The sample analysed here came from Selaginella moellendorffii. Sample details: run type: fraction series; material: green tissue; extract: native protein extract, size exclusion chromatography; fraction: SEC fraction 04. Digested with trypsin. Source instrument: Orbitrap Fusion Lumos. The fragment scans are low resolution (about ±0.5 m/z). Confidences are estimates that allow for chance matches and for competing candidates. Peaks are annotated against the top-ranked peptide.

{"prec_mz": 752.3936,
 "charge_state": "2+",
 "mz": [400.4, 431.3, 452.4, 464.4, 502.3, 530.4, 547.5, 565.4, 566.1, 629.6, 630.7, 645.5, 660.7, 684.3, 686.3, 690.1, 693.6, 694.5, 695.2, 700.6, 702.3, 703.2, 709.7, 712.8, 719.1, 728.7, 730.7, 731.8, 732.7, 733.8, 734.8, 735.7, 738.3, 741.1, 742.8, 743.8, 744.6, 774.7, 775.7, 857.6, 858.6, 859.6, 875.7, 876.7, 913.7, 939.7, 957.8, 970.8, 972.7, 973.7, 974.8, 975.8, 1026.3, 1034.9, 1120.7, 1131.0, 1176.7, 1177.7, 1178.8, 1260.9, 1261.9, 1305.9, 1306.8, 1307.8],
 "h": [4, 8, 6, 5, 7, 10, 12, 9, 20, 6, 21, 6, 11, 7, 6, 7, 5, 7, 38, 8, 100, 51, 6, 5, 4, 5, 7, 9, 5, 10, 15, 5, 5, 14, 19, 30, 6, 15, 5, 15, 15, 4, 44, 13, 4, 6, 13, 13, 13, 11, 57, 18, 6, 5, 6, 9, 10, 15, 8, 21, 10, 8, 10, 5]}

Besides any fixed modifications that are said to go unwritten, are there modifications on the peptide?
No reportable modification.

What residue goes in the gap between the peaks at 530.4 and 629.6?
The distance between the peaks is 99.2, which fits the residue mass of valine (V), 99.1.

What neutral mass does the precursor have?
M = (m/z − 1.00728) × 2 = 1502.773 Da.

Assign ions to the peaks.
400.4  y3 +RPK
547.5  y4 +F
660.7  y5 +L
774.7  y6 +N
875.7  y7 +T
974.8  y8 +V
1131.0  y10 +GV
566.1  y10²⁺
630.7  y11²⁺ +E
695.2  y12²⁺ +E
431.3  b4
530.4  b5 +V
629.6  b6 +V
730.7  b7 +T
1260.9  b11
858.6  y7-NH3
939.7  b9-H2O
502.3  a5
957.8  b9 or y8-NH3
743.8  precursor-H2O²⁺
775.7  y6 iso1
859.6  y7-NH3 iso1
876.7  y7 iso1
975.8  y8 iso1
1261.9  b11 iso1

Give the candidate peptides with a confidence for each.
#1 DEEGVVTNLFRPK 99%

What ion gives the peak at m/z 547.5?
What appears at m/z 547.5 is y4, namely the last 4 residues (FRPK), charge 1+.

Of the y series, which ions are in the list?
y3, y4, y5, y6, y7, y8, y10, y11 and y12.

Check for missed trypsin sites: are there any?
Zero.

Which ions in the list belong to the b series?
b4, b5, b6, b7 and b11.